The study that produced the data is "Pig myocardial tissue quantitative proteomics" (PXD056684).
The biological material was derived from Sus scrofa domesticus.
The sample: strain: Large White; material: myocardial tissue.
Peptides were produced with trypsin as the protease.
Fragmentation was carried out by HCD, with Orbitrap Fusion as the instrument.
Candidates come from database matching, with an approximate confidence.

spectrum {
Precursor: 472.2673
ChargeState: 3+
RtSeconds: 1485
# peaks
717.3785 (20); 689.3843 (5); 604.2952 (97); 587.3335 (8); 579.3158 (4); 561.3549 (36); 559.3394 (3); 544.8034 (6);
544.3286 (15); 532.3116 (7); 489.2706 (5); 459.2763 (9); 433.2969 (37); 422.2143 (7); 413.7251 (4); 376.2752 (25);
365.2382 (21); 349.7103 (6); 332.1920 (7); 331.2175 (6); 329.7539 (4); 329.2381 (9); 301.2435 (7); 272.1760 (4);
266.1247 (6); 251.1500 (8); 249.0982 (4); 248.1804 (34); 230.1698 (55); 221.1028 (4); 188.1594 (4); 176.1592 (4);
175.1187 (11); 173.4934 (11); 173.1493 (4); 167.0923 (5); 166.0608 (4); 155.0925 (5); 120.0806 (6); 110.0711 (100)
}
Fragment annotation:
110.0711 → immonium H
604.2952 → b3
230.1698 → cleaved tag
433.2969 → y2
561.3549 → y3
376.2752 → y1
717.3785 → b4
544.3286 → y3-NH3
329.2381 → b1
251.1500 → int. LH
301.2435 → a1
266.1247 → int. HQ
349.7103 → y4++
689.3843 → a4
489.2706 → b2
Peptide matches:
1. (tmt)-VC(cam)DLHQGK(tmt) (0.99)
Mods: a TMT 6/10/11-plex tag on the N-terminus, carbamidomethylation on C2 and a TMT 6/10/11-plex tag on K8 | Elemental formula: C55[13C]8H105N15[15N]2O17S | Calculated monoisotopic mass: 1413.7804 Da | Mass error: -0.2 ppm | Share of listed intensity explained: 70% | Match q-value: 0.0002 | Measured neutral mass: 1413.780 Da